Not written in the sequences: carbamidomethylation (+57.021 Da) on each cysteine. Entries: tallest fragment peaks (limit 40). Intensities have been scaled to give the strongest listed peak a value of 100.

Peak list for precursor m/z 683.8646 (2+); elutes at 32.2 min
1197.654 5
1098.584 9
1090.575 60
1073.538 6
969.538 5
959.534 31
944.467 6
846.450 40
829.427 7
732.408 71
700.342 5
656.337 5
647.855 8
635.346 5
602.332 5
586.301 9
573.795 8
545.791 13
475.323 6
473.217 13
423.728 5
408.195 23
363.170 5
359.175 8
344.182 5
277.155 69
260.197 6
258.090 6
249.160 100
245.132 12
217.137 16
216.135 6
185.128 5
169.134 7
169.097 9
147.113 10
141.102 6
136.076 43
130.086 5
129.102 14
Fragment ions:
y1-H2O: 129.102
y1-NH3: 130.086
Y immonium: 136.076
y1: 147.113
int. SK: 216.135
int. IM-CO: 217.137
int. IM: 245.132
a2: 249.160
int. PC: 258.090
y2: 260.197
b2: 277.155
int. MLN: 359.175
b3: 408.195
y7 2+: 423.728
int. PCSK: 473.217
y4: 475.323
y9 2+: 545.791
int. PCSKL: 586.301
y10 2+: 602.332
y6: 732.408
y7-NH3: 829.427
y7: 846.450
y8: 959.534
y9: 1090.575
ID: YIMLNPCSKLK
Confidence in the match: almost certain, 99%
Modifications: only the fixed ones
Chemical formula: C61H103N15O16S2
Calculated mass: 1365.7149 Da
Precursor error: -0.2 ppm
Explained intensity: 86%
Precursor neutral mass: 1365.715 Da

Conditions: Conditions of this sample: run type: standard. Fragmentation mode: HCD. The sample consists of synthetic peptides.